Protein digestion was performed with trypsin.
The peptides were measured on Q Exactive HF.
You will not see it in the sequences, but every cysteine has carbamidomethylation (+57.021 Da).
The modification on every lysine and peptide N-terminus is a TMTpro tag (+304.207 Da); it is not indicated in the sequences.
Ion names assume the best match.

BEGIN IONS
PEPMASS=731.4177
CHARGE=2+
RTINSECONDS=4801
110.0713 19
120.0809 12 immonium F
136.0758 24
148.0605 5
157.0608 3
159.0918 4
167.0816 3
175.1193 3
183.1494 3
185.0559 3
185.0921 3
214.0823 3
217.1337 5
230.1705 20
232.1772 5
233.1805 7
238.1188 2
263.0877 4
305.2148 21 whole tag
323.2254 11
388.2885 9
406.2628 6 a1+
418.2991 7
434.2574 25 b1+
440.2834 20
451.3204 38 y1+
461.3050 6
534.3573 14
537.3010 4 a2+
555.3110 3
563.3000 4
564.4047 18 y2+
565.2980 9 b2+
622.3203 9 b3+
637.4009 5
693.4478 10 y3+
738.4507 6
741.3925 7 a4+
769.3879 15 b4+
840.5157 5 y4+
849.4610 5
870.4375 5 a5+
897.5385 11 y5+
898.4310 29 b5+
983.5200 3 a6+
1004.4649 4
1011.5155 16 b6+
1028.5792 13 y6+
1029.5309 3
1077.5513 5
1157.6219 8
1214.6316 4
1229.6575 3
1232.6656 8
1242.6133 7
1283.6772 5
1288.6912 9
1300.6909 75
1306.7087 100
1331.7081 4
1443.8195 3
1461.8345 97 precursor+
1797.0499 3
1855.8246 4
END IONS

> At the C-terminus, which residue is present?
K, that is, lysine.

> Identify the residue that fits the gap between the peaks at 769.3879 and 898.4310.
The residue mass of glutamate (E) is 129.0426, which matches the gap of 129.0431.

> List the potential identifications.
* EMGFELK (near certain, 99%)